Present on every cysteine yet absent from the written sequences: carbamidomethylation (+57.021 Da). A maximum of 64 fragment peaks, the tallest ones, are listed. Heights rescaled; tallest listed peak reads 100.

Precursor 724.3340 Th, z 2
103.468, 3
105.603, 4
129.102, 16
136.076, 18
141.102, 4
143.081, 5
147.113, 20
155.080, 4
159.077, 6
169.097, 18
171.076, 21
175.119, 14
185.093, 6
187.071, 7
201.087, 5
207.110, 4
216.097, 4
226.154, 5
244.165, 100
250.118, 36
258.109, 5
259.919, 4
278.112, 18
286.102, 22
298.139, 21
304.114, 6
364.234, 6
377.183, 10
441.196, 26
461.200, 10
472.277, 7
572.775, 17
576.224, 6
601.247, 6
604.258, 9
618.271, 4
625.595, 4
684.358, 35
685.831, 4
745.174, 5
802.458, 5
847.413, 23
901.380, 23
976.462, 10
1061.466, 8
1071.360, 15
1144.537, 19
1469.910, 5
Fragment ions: y1 = 147.11; y2 = 244.17; y4 = 472.28; y6 = 684.36; y7 = 847.41; y8 = 976.46; y10 = 1144.54; y10++ = 572.78; b3 = 304.11; b6 = 601.25; y1-H2O = 129.10; y2-H2O = 226.15; b2-H2O = 171.08; b3-H2O = 286.10; internal-PA-CO = 141.10; internal-PA = 169.10; internal-AE = 201.09; internal-PAE = 298.14; internal-PDID = 441.20; internal-PAEY = 461.20; immonium Y = 136.08
Best candidate: STDPAEYPDIDPK
Reliability: 0.99
Runners-up: none in contention
Modified residues: none
Error: +1.4 ppm
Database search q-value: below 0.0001
Protein: Glucose-methanol-choline oxidoreductase N-terminal domain-containing protein (TRIADDRAFT_53208, B3RNL5)
Position in protein: 419-431
Observed mass: 1446.653 Da
Order taken from the database: S1-D3, P4-A5, P8-D9, I10-D11

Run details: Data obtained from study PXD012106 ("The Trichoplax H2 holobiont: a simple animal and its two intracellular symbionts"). Sample source (organism): Trichoplax sp. H2. The proteins underwent trypsin digestion. Mass spectrometer: Q Exactive. Fragmentation method: HCD.